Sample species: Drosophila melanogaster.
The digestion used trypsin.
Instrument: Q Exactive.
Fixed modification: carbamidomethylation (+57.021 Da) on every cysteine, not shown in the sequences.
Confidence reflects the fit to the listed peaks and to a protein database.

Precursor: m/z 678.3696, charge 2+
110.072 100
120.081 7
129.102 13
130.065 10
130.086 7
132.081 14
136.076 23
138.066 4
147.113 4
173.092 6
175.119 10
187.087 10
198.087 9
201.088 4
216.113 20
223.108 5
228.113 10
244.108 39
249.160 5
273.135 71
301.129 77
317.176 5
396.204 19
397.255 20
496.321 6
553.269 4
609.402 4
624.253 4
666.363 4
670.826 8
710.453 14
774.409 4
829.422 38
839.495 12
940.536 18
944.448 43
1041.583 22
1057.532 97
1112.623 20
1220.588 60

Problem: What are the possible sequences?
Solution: GWATTETIVHLK
How sure: high, 99%
Alternatives: none found

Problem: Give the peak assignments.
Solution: 110.072 (imm(H)), 129.102 (y1-H2O), 130.086 (y1-NH3), 147.113 (y1), 216.113 (a2), 244.108 (b2), 397.255 (y3), 496.321 (y4), 609.402 (y5), 710.453 (y6), 839.495 (y7), 940.536 (y8), 1041.583 (y9), 1112.623 (y10)

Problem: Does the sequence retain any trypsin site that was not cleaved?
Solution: No missed sites.

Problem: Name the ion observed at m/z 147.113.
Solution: The signal at m/z 147.113 is annotated y1: the last residue (K), charge 1+.

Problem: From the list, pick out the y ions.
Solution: y1, y3, y4, y5, y6, y7, y8, y9 and y10.

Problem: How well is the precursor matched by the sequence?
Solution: m/z (calc) = 678.3695; error = +0.1 ppm.